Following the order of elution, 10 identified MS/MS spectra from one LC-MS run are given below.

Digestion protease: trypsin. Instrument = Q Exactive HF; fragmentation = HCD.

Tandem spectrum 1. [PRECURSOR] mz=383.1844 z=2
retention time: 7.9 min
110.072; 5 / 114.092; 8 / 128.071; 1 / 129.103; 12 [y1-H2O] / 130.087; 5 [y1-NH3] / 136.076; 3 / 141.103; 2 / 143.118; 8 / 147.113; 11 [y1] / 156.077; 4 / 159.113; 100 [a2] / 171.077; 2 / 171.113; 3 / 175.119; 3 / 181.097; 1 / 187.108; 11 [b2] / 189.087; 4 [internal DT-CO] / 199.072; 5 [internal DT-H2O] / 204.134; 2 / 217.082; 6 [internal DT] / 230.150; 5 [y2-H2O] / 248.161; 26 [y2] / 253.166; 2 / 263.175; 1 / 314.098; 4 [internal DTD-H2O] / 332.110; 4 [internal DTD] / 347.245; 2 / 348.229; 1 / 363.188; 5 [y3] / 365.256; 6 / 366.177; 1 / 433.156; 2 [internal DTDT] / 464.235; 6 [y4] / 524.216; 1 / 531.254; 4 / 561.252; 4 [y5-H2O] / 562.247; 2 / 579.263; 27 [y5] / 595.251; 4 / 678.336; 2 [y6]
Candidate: SVDTDTK - 99%
Mass error: -1.3 ppm
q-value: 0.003
Precursor neutral mass: 764.354 Da
Order taken from the database: none

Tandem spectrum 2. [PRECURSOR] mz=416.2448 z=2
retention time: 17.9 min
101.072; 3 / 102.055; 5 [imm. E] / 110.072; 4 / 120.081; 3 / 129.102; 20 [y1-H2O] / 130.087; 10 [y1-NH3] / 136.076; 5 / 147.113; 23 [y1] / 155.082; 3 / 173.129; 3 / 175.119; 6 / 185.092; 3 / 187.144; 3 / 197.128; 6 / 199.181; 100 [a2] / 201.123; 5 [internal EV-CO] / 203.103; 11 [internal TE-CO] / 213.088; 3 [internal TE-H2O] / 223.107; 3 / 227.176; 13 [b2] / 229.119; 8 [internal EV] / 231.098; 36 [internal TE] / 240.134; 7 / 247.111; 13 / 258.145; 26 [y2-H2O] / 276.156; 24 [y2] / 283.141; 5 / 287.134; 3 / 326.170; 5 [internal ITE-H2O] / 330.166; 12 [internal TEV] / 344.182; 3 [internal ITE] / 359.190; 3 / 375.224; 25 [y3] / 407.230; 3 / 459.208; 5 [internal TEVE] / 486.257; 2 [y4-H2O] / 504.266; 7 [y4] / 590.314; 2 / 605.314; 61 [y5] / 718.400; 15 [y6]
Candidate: LITEVEK - 99%
Mass error: +0.1 ppm
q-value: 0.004
Precursor neutral mass: 830.475 Da
Order taken from the database: none

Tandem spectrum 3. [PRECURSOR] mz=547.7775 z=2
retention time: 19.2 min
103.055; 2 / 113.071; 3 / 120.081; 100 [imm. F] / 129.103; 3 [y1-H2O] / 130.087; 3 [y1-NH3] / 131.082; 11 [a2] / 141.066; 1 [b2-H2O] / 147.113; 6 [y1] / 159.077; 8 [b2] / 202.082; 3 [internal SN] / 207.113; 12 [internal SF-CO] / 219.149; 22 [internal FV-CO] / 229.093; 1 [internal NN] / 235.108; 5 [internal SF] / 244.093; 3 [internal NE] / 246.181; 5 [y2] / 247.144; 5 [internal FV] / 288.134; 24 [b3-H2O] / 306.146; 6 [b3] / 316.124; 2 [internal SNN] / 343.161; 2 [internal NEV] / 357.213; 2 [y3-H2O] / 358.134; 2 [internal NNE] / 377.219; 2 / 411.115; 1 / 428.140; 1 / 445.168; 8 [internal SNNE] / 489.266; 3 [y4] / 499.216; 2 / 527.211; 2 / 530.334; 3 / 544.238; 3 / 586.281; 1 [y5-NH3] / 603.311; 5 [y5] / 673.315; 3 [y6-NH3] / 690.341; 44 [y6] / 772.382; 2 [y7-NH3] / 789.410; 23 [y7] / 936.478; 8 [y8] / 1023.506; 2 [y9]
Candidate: ASFVSNNEVK - 99%
Mass error: +0.1 ppm
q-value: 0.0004
Precursor neutral mass: 1093.540 Da
Order taken from the database: N7-E8

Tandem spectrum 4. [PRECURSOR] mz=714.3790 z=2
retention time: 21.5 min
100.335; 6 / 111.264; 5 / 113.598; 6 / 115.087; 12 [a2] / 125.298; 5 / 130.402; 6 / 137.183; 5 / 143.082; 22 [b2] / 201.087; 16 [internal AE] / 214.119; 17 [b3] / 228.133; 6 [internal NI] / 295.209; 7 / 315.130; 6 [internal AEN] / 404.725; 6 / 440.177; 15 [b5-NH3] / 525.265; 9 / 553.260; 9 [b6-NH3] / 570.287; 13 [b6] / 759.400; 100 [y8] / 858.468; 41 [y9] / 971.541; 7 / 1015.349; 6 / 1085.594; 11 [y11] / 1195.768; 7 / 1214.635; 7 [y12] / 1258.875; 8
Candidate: AAAENIVPNTTGAAK - 90%
Mass error: +1.3 ppm
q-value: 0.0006
Precursor neutral mass: 1426.743 Da
Order taken from the database: N5-I6, P8-K15

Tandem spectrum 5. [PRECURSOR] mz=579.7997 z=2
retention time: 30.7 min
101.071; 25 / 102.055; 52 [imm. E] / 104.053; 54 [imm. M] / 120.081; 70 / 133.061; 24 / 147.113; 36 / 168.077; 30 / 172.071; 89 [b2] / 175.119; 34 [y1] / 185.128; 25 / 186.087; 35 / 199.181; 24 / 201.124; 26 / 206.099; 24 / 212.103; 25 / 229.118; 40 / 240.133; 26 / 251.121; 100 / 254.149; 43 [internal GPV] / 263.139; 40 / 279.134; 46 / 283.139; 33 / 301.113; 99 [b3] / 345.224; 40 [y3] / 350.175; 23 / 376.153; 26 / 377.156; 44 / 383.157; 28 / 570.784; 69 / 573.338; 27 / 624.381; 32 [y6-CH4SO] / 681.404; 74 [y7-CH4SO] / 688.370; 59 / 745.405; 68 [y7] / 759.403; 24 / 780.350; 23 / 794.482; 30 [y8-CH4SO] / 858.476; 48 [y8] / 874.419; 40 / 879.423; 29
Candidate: NGEIGPVM(ox)LGR - 99%
Mass error: -1.2 ppm
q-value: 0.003
Precursor neutral mass: 1157.585 Da
Order taken from the database: N1-G2, G5-M8, L9-G10

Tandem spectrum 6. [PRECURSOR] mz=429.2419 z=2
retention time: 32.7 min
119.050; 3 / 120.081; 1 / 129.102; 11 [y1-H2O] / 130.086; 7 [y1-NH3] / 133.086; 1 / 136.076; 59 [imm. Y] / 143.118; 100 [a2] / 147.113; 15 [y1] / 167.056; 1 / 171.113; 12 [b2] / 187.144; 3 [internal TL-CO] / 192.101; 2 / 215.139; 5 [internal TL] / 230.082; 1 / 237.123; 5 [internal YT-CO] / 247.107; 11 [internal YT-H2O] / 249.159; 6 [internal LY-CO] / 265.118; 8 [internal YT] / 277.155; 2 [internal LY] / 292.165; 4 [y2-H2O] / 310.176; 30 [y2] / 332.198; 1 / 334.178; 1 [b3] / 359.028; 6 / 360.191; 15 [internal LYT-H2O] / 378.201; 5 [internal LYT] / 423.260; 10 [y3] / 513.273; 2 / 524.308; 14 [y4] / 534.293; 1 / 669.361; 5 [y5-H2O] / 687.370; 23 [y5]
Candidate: GLYTLYK - 99%
Mass error: -0.2 ppm
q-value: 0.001
Precursor neutral mass: 856.469 Da
Order taken from the database: G1-L2

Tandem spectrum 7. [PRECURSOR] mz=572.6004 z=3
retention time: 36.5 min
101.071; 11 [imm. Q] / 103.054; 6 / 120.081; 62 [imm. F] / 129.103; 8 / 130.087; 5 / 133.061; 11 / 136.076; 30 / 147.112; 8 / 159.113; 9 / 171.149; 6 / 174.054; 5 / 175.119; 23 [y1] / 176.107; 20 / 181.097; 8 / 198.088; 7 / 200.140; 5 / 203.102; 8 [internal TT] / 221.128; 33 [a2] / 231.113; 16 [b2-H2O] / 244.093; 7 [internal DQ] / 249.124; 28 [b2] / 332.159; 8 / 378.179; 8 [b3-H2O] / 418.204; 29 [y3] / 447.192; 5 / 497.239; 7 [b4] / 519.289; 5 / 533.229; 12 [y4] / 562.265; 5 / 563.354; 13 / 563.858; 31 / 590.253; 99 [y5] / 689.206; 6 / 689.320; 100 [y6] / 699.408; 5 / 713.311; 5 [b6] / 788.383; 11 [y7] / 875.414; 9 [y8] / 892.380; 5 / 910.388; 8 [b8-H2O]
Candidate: FTFTTDQSVVGDNER - 99%
Mass error: -0.3 ppm
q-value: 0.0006
Precursor neutral mass: 1714.779 Da
Order taken from the database: F1-T2, F3-T4, T5-D6, N13-E14

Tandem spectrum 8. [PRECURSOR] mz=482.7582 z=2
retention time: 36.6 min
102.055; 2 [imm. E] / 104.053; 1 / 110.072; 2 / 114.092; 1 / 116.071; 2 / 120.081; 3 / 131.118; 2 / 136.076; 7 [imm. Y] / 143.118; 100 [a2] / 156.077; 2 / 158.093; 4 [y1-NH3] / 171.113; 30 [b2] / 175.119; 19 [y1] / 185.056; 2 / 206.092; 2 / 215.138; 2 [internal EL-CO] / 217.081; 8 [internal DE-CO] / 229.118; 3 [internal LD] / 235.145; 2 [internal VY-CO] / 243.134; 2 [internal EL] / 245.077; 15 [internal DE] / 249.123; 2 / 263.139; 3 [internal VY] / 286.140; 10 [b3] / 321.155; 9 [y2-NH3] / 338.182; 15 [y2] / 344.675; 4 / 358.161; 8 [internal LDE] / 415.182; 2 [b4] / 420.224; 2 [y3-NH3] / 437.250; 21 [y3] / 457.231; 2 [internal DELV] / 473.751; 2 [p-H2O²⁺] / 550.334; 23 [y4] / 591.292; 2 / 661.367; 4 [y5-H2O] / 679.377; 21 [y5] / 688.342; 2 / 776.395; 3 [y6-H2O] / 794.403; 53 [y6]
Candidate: GLDELVYR - 99%
Mass error: -0.7 ppm
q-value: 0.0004
Precursor neutral mass: 963.502 Da
Order taken from the database: G1-L2

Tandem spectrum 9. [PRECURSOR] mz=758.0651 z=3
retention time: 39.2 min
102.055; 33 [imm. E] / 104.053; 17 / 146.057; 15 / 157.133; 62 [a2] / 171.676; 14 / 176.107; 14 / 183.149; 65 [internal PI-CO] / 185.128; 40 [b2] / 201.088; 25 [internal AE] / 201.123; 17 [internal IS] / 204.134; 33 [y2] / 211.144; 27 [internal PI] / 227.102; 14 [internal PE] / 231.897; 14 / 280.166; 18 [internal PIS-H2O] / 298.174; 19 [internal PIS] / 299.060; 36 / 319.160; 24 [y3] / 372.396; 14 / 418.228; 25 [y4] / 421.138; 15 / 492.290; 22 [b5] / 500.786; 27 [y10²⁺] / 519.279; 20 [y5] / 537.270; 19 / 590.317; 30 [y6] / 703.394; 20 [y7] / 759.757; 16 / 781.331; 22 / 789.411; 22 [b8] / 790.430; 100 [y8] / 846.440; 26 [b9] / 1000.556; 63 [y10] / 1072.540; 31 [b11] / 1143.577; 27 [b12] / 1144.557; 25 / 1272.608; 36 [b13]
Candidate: AILGHPAEGPEAEPISIATVDGK - 99%
Mass error: -0.5 ppm
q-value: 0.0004
Precursor neutral mass: 2271.173 Da
Order taken from the database: A1-I2, L3-H5, P6-E8, P10-E11, P14-I15, G22-K23

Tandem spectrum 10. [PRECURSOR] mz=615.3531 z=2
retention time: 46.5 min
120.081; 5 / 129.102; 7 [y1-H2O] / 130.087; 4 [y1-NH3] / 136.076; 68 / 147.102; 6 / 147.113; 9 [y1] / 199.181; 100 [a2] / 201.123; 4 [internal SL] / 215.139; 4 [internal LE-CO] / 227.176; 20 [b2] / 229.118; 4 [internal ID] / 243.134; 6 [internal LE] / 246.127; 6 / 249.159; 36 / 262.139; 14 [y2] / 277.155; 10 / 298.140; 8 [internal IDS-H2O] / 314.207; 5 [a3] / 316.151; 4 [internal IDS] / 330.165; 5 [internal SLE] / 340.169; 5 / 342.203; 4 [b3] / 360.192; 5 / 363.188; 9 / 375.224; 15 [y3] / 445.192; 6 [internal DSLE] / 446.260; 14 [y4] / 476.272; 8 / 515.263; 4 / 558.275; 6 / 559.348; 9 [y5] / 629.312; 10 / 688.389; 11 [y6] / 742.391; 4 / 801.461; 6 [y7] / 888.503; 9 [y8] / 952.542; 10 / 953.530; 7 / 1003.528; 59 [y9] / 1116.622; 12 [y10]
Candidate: IIDSLELALDK - 99%
Mass error: +0.1 ppm
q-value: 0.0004
Precursor neutral mass: 1228.692 Da
Order taken from the database: none